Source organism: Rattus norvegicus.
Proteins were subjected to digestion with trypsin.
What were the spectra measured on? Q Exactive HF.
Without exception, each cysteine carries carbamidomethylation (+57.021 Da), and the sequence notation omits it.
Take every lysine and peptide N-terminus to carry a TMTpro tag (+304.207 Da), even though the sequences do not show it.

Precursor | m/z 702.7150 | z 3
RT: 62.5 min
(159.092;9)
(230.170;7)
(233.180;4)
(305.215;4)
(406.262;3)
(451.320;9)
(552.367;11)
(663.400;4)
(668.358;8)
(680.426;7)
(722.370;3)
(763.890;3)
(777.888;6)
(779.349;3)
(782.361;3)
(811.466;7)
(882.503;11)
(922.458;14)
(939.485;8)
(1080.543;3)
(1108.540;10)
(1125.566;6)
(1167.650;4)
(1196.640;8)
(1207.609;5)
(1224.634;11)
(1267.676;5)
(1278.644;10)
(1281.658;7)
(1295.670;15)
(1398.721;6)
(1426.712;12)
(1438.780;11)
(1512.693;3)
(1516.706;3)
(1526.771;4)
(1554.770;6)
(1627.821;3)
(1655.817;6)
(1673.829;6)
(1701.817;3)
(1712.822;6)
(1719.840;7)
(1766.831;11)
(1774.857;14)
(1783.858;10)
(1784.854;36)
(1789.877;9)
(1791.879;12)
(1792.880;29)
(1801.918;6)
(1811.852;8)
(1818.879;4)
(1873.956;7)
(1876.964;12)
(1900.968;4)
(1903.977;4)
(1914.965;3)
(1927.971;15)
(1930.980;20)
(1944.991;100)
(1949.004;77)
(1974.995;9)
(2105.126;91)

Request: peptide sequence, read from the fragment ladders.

Neutral mass 2105.123 Da (precursor m/z 702.7150, 3+).

For the y series, read from the C-terminus and start from water plus a proton (19.018):
y1 451.320: +432.302 = K(+304.21)
y2 552.367: +101.047 = T
y3 680.426: +128.059 = Q
y4 811.466: +131.040 = M
y5 882.503: +71.037 = A
y7 1167.650: +285.147 = perhaps E + R, or V + W (order unknown)
y9 1438.780: +271.130 = perhaps D + R (order unknown)
Mass difference, last y ion to MH+: 667.35 = a gap, not read here

For the b series, read from the N-terminus and start from a proton (1.007):
b1 406.262: +405.255 = T with the terminal +304.21
b3 668.358: +262.096 = perhaps D + F, or M + M (order unknown)
b5 939.485: +271.127 = perhaps D + R (order unknown)
b6 1125.566: +186.081 = W
b7 1224.634: +99.068 = V
b8 1295.670: +71.036 = A
b9 1426.712: +131.042 = M
b10 1554.770: +128.058 = Q
b11 1655.817: +101.047 = T
Remainder from the last b ion to MH+ minus water: 432.30 = K(+304.21)

The steps fix T[gap 262.096][gap 271.127]WVAMQTK, where a mass stands for residues that they leave open.

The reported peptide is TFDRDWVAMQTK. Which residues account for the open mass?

262.096 = FD (calculated 262.095)
271.127 = RD (calculated 271.128)
Its calculated mass is 2105.122 Da, and the precursor gives 2105.123.

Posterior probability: 0.99
Peak assignments:
159.092	immonium W
305.215	whole tag
406.262	b1
451.320	y1
552.367	y2
663.400	y3-NH3
668.358	b3
680.426	y3
777.888	b10 2+
811.466	y4
882.503	y5
922.458	b5-NH3
939.485	b5
1108.540	b6-NH3
1125.566	b6
1167.650	y7
1196.640	a7
1207.609	b7-NH3
1224.634	b7
1267.676	a8
1278.644	b8-NH3
1295.670	b8
1398.721	a9
1426.712	b9
1438.780	y9
1526.771	a10
1554.770	b10
1627.821	a11
1655.817	b11